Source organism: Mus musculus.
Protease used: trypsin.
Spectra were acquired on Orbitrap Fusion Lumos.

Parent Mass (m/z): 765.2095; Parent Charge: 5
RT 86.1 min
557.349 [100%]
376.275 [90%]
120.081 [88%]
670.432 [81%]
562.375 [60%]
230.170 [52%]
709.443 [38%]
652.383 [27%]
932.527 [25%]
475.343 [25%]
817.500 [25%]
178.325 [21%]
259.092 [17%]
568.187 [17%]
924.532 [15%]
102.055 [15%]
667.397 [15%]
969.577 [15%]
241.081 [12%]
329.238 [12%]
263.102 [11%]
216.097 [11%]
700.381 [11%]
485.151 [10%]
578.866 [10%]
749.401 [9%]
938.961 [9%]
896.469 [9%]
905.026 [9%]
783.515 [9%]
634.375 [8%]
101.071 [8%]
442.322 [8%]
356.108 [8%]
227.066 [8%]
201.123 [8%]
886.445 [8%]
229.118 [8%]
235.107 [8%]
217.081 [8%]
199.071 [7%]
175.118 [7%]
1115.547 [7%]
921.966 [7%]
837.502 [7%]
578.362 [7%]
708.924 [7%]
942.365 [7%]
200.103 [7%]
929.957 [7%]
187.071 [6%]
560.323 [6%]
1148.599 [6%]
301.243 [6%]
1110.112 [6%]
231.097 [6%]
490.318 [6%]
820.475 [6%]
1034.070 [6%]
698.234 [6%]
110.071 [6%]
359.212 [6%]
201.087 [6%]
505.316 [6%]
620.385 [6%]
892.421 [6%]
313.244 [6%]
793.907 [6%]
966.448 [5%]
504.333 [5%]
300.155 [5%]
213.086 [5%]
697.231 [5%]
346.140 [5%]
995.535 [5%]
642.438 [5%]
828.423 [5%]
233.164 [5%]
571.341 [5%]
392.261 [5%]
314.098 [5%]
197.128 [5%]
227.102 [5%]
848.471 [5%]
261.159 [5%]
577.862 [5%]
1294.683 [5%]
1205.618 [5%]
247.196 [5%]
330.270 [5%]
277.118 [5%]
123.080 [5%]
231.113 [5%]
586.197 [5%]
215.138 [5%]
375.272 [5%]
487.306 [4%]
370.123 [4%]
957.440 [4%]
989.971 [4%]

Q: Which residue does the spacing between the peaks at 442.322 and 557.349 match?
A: gap=115.027; residue=aspartate (D); residue mass=115.027

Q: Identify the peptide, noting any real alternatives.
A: [TMT6plex]-VIDIFDTDGNGEVDFK[TMT6plex]EFIEGVSQFSVK[TMT6plex] 99%

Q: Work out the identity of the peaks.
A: 376.275 y1 | 475.343 y2 | 562.375 y3 | 709.443 y4 | 837.502 y5 | 924.532 y6 | 329.238 b1 | 442.322 b2 | 557.349 b3 | 670.432 b4 | 817.500 b5 | 932.527 b6 | 1148.599 b8 | 1205.618 b9 | 820.475 y5-NH3 | 301.243 a1 | 642.438 a4 | 187.071 int GE | 199.071 int DT-H2O | 201.123 int ID-CO | 216.097 int SQ | 217.081 int DT | 229.118 int ID | 233.164 int IF-CO | 235.107 int FS | 261.159 int IF | 263.102 int FD | 277.118 int EF | 300.155 int IEG | 487.306 int K[TMT6plex]E | 634.375 int FK[TMT6plex]E | 749.401 int DFK[TMT6plex]E | 101.071 immonium Q | 102.055 immonium E | 120.081 immonium F | 230.170 cleaved tag

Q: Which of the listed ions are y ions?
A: y1, y2, y3, y4, y5 and y6.

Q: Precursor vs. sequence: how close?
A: The calculated m/z equals 765.2077; accordingly, the error equals +2.4 ppm.

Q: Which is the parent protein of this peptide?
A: Calcineurin subunit B type 1 (Ppp3r1, Q63810), residues 58 to 85.